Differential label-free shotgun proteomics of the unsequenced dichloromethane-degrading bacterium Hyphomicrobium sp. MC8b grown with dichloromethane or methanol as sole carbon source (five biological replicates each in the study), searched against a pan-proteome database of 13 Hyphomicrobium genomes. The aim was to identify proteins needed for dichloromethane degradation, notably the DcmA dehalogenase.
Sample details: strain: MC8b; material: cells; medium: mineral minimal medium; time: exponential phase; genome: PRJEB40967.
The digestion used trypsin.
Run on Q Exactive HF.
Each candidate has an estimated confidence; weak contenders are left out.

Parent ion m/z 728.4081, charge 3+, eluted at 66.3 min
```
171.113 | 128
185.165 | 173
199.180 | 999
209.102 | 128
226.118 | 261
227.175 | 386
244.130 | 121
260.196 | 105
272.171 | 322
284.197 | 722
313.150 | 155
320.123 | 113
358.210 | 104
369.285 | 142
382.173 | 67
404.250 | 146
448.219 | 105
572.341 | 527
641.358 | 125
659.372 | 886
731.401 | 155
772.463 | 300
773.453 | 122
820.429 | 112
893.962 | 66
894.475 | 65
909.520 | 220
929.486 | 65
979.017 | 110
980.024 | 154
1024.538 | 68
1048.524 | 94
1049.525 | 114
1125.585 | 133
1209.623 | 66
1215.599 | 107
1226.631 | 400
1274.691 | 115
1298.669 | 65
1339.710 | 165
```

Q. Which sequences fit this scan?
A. ILGLFGDKITTDHISPAGSIK (secure, 99%)

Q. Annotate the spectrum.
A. 260.196 (y(2) +IK); 404.250 (y(4) +GS); 572.341 (y(6) +PA); 659.372 (y(7) +S); 772.463 (y(8) +I); 909.520 (y(9) +H); 1024.538 (y(10) +D); 1125.585 (y(11) +T); 1226.631 (y(12) +T); 1339.710 (y(13) +I); 820.429 (y(16)²⁺ +GDK); 893.962 (y(17)²⁺ +F); 979.017 (y(19)²⁺ +GL); 227.175 (b(2) +IL); 284.197 (b(3) +G); 1274.691 (b(12)); 641.358 (y(7)-H2O); 1209.623 (y(12)-NH3); 199.180 (a(2)); 171.113 (LG internal); 226.118 (PAG internal); 244.130 (DK internal); 313.150 (SPAG internal); 320.123 (FGD internal); 448.219 (FGDK internal)

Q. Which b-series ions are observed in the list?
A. b2, b3 and b12.

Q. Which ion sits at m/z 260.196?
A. The ion observed at m/z 260.196 is y(2). It represents the last 2 residues (IK), charge 1+.

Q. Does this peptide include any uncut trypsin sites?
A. Missed cleavage count: 1; located after K8.